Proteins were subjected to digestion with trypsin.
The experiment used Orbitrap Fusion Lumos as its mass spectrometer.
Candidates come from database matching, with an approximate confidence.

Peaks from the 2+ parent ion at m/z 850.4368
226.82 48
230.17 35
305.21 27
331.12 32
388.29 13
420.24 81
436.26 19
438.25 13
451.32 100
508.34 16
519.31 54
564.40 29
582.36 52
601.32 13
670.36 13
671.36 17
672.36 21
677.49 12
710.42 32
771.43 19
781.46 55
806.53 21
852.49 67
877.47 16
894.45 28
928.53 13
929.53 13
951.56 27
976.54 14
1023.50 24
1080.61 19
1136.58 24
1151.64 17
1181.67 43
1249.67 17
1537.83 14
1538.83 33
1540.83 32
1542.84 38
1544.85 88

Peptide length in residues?
13 residues long.

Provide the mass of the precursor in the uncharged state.
Neutral mass: 1698.859 Da; formula: (m/z − 1.00728) × 2.

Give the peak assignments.
451.32 y1 +K(tmtpro), 582.36 y2 +M, 710.42 y3 +Q, 781.46 y4 +A, 852.49 y5 +A, 951.56 y6 +V, 1080.61 y7 +E, 1151.64 y8 +A, 331.12 b3 +TND, 305.21 tag ion

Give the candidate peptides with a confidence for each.
* TNDFAAEVAAQMK(tmtpro) [very strong, 99%]

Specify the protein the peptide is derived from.
Elongation factor Ts (tsf, P61331), residues 294 to 306.

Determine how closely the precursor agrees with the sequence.
m/z (calc) = 850.4359; error = +1.1 ppm.